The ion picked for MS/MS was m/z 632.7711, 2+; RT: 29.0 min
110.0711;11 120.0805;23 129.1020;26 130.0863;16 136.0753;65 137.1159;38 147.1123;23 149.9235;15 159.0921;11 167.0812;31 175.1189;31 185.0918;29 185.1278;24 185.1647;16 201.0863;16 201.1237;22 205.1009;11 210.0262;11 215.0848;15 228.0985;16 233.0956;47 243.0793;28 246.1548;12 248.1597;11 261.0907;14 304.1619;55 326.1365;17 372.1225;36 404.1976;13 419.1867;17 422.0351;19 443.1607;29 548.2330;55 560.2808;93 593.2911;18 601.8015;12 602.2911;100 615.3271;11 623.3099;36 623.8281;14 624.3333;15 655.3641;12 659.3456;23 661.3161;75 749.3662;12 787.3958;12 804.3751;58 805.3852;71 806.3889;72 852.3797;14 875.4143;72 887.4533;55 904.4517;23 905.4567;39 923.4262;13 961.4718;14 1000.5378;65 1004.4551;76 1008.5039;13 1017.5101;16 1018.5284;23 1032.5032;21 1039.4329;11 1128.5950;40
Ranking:
* EMEAE[+14.0157]LEDER - high
Chemical formula: C50H81N13O23S | Calculated mass: 1263.5289 Da | Precursor mass error: -1.0 ppm | Backbone bonds with an ion: 8 of 9 | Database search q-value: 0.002 | Taxon: Homo sapiens | Observed mass: 1263.528 Da | Order taken from the database: E1-M2
Identified fragments:
1004.4551  y8
661.3161  y5
875.4143  y7
804.3751  y6
548.2330  y4
304.1619  y2
233.0956  a2
372.1225  b3-H2O
175.1189  y1
443.1607  b4-H2O
243.0793  b2-H2O
419.1867  y3
261.0907  b2

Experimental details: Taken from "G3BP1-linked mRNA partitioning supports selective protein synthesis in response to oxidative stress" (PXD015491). The sample analysed here came from Homo sapiens. Conditions of this sample: strain: PC-3; material: cells; extract: streptavidin pull-down of APEX-biotinylated proteins; silac mix: light empty-vector APEX control and heavy APEX-G3BP1. Digestion of the proteins employed trypsin. Fragmentation: HCD; instrument: Orbitrap Fusion Lumos.